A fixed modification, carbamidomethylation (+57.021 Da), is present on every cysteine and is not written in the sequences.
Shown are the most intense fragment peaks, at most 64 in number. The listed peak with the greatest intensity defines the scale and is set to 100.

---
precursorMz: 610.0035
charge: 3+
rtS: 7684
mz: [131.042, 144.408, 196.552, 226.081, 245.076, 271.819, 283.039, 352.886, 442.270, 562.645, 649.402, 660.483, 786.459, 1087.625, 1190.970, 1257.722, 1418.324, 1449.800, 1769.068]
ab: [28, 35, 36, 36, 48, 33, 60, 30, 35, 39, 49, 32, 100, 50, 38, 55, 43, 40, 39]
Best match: VDENIGLTSLHTLFLR
P(correct): 90%
Modified residues: none
Theoretical neutral mass: 1826.9890 Da
Intensity explained: 31%
Neutral mass: 1826.989 Da
Annotation: 649.402 is y5+ | 786.459 is y6+ +H | 1087.625 is y9+ +TSL | 1257.722 is y11+ +GL

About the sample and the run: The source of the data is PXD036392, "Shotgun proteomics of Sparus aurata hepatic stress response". Biological source: Sparus aurata. Experimental condition: material: liver; trial: overcrowding; time: 54 days. Protease for the digest: trypsin. Instrument of acquisition: Q Exactive.